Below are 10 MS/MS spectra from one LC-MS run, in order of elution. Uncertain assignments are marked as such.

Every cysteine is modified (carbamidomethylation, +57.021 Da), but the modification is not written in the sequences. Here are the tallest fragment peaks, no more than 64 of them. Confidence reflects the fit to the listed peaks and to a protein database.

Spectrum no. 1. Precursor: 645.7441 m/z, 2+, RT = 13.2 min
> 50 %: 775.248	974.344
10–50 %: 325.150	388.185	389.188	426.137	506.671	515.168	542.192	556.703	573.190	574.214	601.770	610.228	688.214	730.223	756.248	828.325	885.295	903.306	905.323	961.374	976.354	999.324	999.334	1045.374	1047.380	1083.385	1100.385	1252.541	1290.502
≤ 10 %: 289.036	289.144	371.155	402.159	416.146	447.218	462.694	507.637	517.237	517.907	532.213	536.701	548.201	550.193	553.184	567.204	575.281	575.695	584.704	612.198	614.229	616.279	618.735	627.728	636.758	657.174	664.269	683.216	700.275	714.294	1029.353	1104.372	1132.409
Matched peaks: y6 (573.190); y7 +D (688.214); y8 +S (775.248); y9 +Q (903.306); y10 +A (974.344); y11 +A (1045.374); y12 +S (1132.409); b5 (388.185); b11 (999.334); b12 +T (1100.385); y9-H2O (885.295); int AQSD (402.159)
Ranking:
1. ASSAAQSDAGDTTA with a potassium ion in place of a proton (+37.956 Da) (unlocalised) (90%)
Protein: Large ribosomal subunit protein bL25 (rplY, B8GZU9)
Taxon: Caulobacter vibrioides
Measured neutral mass: 1289.474 Da

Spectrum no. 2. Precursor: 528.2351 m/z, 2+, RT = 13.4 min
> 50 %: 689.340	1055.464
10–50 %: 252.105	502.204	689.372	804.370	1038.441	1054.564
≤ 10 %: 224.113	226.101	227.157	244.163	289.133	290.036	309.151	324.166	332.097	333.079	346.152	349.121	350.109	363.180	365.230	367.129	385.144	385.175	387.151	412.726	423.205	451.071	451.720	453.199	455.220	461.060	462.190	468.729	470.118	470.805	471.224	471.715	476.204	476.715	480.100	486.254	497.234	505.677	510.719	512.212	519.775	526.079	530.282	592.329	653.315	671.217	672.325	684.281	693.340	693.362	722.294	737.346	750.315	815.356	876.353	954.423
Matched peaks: y3 +GMR (363.180); y6 +PTQ (689.340); y7 +D (804.370); y8++ +H (471.224); b2 +NH (252.105); b3 +D (367.129); b7 (750.315); y2-NH3 (289.133); y3-NH3 (346.152); y6-NH3 (672.325); b3-H2O (349.121); b3-NH3 (350.109); a2 (224.113); parent (1055.464)
Ranking:
1. NHDPTQGMR (98%)
Theoretical neutral mass: 1054.4614 Da
Precursor error: -5.5 ppm
Protein: Peptide methionine sulfoxide reductase MsrA 1 (msrA1, Q9A9I6)
Taxon: Caulobacter vibrioides
Measured neutral mass: 1054.456 Da

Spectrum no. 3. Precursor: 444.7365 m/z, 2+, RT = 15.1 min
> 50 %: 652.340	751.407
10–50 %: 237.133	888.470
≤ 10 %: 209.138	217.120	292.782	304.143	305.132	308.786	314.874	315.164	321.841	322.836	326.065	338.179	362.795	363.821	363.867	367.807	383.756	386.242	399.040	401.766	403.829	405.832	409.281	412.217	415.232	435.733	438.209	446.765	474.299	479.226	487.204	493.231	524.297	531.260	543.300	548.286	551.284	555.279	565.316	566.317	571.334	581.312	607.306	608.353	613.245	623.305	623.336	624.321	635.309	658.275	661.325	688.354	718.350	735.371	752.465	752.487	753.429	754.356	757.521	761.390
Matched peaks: y2 +YR (338.179); y4 +NI (565.316); y5 +S (652.340); y6 +V (751.407); b2 +HV (237.133); b4 +SN (438.209); b5 +I (551.284); y4-NH3 (548.286); y5-NH3 (635.309); a2 (209.138); parent-H2O++ (435.733); parent (888.470); int SNI (315.164)
Ranking:
1. HVSNIYR (95%)
Theoretical neutral mass: 887.4613 Da
Precursor error: -3.3 ppm
Protein: Acetylornithine aminotransferase 2 (argD2, Q9A652)
Taxon: Caulobacter vibrioides
Measured neutral mass: 887.458 Da

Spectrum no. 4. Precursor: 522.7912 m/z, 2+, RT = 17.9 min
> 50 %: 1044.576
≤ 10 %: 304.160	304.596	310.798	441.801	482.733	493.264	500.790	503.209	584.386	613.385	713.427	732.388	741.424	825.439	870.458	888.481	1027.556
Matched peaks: y2 +ER (304.160); y6 (732.388); y8 +GV (888.481); b7 (741.424); b8 +E (870.458); y4-NH3 (503.209); a7 (713.427); parent (1044.576)
Ranking:
1. RGVVLSEER (90%)
Theoretical neutral mass: 1043.5724 Da
Precursor error: -4.3 ppm
Protein: Peptidase, M16 family (CCNA_02721, A0A0H3CCX1)
Taxon: Caulobacter vibrioides
Measured neutral mass: 1043.568 Da

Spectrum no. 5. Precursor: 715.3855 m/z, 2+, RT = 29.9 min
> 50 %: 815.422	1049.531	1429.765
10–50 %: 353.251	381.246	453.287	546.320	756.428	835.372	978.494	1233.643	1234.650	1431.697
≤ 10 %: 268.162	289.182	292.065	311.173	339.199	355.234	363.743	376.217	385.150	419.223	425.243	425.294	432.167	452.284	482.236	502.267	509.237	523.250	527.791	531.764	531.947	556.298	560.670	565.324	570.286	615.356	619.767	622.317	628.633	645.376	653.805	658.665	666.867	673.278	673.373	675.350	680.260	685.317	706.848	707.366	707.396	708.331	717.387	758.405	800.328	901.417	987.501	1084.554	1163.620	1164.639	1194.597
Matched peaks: y3 +AAK (289.182); y4 +S (376.217); y6 +AV (546.320); y8 +PD (758.405); y9 +G (815.422); y10 +Y (978.494); y11 +A (1049.531); y13 +AI (1233.643); y14++ +V (666.867); b3 +PVA (268.162); b4 +I (381.246); b5 +A (452.284); b6 +Y (615.356); b13-H2O (1194.597); a4 (353.251); parent (1429.765); int VAIA (355.234)
Ranking:
1. PVAIAYGPDAVSAAK (99%)
Theoretical neutral mass: 1428.7613 Da
Precursor error: -3.4 ppm
Protein: Large ribosomal subunit protein uL10 (rplJ, B8GZW1)
Taxon: Caulobacter vibrioides
Measured neutral mass: 1428.756 Da

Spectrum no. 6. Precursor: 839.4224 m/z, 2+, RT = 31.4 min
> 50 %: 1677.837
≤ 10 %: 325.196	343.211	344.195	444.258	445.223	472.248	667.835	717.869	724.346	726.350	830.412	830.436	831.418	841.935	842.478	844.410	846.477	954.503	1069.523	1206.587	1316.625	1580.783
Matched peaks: y3 +APR (343.211); y8 (954.503); y9 +D (1069.523); y10 +H (1206.587); y11++ +Q (667.835); y13 +FV (1580.783); b3 +PFV (344.195); b4 +Q (472.248); b6 +HD (724.346); y3-H2O (325.196); y11-H2O (1316.625); a4 (444.258); parent-H2O++ (830.412); parent (1677.837)
Ranking:
1. PFVQHDFTVTYAPR (90%)
Theoretical neutral mass: 1676.8311 Da
Precursor error: -0.5 ppm
Protein: TonB-dependent outer membrane receptor ChvT (chvT, A0A0H3CCA6)
Taxon: Caulobacter vibrioides
Measured neutral mass: 1676.830 Da

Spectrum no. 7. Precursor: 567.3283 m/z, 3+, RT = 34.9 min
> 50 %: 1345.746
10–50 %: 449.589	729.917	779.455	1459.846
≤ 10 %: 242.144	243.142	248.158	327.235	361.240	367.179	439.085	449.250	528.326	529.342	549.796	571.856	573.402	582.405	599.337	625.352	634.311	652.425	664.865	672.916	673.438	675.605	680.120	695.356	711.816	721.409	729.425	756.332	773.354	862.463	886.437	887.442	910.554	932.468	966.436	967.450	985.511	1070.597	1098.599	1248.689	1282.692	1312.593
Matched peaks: y2 +TK (248.158); y3 +I (361.240); y5 +LV (573.402); y11 (1248.689); y12 +P (1345.746); y13++ +L (729.917); y14++ +V (779.455); y12-NH3++ (664.865); y13-NH3++ (721.409)
Ranking:
1. AAVLPSRPGYDLVITK (90%)
Theoretical neutral mass: 1698.9669 Da
Precursor error: -2.2 ppm
Protein: Thiamine-monophosphate kinase (thiL, Q9A8J2)
Taxon: Caulobacter vibrioides
Measured neutral mass: 1698.963 Da

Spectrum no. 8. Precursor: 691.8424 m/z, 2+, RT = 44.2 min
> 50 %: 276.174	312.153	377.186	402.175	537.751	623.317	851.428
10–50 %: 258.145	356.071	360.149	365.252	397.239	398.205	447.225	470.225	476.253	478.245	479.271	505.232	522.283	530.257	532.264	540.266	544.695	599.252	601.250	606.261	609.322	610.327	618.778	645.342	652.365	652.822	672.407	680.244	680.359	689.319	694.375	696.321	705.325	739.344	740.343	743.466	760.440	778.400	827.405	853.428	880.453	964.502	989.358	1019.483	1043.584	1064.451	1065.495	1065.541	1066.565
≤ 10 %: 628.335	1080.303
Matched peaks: y4 (476.253); y5 +F (623.317); y7 +ID (851.428); y8 +L (964.502); y9 +T (1065.541); b5 (532.264); b6 +I (645.342); y3-NH3 (360.149)
Ranking:
1. TDTTLIDFVSDR (99%)
Theoretical neutral mass: 1381.6725 Da
Precursor error: -1.6 ppm
Protein: Exodeoxyribonuclease 7 large subunit (xseA, B8GYM1)
Taxon: Caulobacter vibrioides
Measured neutral mass: 1381.670 Da

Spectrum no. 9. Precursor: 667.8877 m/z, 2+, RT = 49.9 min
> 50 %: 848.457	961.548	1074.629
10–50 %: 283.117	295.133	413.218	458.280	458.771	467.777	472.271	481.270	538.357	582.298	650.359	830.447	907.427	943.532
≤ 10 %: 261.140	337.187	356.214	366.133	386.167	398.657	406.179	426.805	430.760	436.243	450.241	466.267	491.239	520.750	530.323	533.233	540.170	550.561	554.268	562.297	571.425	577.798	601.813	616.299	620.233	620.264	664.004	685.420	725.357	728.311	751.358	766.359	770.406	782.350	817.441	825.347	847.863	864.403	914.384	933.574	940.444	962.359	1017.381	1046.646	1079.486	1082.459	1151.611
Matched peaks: y2 +IE (261.140); y6 (685.420); b6 (650.359); b8 +PT (848.457); b9 +I (961.548); b9++ (481.270); b10 +L (1074.629); y3-H2O (356.214); b8-H2O (830.447); b9-H2O (943.532); b9-H2O++ (472.271); int PTILI (538.357)
Ranking:
1. RPDAPLPTILIE (50%)
Measured neutral mass: 1333.761 Da

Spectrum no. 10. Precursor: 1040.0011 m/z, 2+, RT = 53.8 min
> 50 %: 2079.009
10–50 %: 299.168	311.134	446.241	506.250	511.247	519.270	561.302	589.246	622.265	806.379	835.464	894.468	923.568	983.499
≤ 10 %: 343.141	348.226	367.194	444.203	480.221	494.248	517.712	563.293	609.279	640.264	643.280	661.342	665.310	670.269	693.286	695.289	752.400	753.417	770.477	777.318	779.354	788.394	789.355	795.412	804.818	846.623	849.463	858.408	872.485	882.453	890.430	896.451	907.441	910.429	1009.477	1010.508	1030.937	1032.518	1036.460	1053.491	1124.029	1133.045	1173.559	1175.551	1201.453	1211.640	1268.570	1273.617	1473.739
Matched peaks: y5 (561.302); y7 +SF (795.412); y8 +V (894.468); y11 +TYD (1273.617); y13 +SL (1473.739); b3 +IAN (299.168); b4 +F (446.241); b7 +CSL (806.379); b8 +T (907.441); b5-NH3 (589.246); b7-NH3 (789.355); b9-NH3 (1053.491); parent (2079.009)
Ranking:
1. IANFCSLTYDVSFPVMSK (90%)
Theoretical neutral mass: 2077.9853 Da
Precursor error: +1.1 ppm
Protein: Glutathione peroxidase (CCNA_01804, A0A0H3C8V1)
Taxon: Caulobacter vibrioides
Measured neutral mass: 2077.988 Da

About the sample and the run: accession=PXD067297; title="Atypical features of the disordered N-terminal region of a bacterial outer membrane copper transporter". Taxonomy: Caulobacter vibrioides NA1000. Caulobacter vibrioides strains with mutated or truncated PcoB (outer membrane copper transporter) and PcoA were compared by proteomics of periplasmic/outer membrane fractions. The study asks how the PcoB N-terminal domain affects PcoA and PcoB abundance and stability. Recorded for this sample: strain: NA1000; medium: PYE. The digest was prepared with trypsin. The mass spectrometer used for acquisition was timsTOF Pro.